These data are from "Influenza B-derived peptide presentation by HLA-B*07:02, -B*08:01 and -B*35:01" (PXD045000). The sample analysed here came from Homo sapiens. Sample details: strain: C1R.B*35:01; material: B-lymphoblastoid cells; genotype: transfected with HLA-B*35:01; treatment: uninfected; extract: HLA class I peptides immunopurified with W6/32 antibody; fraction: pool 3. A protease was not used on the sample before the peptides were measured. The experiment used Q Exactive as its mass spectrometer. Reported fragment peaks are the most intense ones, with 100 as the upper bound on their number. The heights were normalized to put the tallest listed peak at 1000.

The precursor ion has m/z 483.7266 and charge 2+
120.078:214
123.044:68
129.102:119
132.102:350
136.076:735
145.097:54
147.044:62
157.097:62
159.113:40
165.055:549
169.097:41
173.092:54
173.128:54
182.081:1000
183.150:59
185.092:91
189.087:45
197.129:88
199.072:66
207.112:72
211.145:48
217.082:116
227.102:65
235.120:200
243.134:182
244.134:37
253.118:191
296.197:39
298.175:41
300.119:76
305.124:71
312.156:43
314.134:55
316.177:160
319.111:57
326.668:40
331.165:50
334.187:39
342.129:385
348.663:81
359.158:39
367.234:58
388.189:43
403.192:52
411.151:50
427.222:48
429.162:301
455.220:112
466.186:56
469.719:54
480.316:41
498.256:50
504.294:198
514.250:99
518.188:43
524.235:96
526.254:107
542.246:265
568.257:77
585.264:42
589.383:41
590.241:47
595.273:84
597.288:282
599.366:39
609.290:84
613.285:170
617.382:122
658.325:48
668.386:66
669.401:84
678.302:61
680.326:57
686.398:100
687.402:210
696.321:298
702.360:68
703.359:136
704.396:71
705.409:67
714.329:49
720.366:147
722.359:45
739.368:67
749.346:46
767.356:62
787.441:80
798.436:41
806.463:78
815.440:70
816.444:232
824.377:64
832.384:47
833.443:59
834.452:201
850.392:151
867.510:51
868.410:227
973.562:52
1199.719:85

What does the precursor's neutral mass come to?
Result 965.439 Da; calc: (m/z − 1.00728) × 2.

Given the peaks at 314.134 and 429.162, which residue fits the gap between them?
The residue matching the gap of 115.028 is aspartate (D), residue mass 115.027.

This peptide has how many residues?
Peptide length = 9 residues.

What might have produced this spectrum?
SPEDLATAY
Probability correct: 99%

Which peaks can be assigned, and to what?
182.081 is y1 | 253.118 is y2 | 185.092 is b2 | 314.134 is b3 | 429.162 is b4 | 542.246 is b5 | 613.285 is b6 | 714.329 is b7 | 411.151 is b4-H2O | 524.235 is b5-H2O | 595.273 is b6-H2O | 696.321 is b7-H2O | 767.356 is b8-H2O | 157.097 is a2 | 514.250 is a5 | 342.129 is internal-PED | 526.254 is internal-PEDLA | 136.076 is imm(Y)

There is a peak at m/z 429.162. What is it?
m/z 429.162 corresponds to b4, i.e. the first 4 residues (SPED), charge 1+.

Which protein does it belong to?
Tetratricopeptide repeat protein 32 (TTC32, Q5I0X7), residues 53 to 61.